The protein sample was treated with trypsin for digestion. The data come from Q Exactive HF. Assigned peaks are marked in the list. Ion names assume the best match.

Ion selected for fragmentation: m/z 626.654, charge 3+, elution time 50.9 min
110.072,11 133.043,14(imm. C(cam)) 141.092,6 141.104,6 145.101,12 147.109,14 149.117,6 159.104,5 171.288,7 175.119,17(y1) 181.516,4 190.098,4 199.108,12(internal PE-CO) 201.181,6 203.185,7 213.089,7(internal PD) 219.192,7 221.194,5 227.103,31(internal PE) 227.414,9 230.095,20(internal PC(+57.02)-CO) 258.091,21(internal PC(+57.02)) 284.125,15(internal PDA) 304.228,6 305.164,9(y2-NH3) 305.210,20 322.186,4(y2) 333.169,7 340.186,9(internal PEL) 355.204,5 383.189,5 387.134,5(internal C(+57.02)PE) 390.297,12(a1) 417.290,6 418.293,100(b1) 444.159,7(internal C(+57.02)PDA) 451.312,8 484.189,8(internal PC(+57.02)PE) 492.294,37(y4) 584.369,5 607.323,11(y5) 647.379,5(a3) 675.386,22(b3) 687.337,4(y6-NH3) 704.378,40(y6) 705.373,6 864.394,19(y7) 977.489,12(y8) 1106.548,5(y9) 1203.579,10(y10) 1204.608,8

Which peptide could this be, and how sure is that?
(+304.21)-LPC(+57.02)PELC(+57.02)PDAVFR (very high, 99%)

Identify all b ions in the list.
b1 and b3.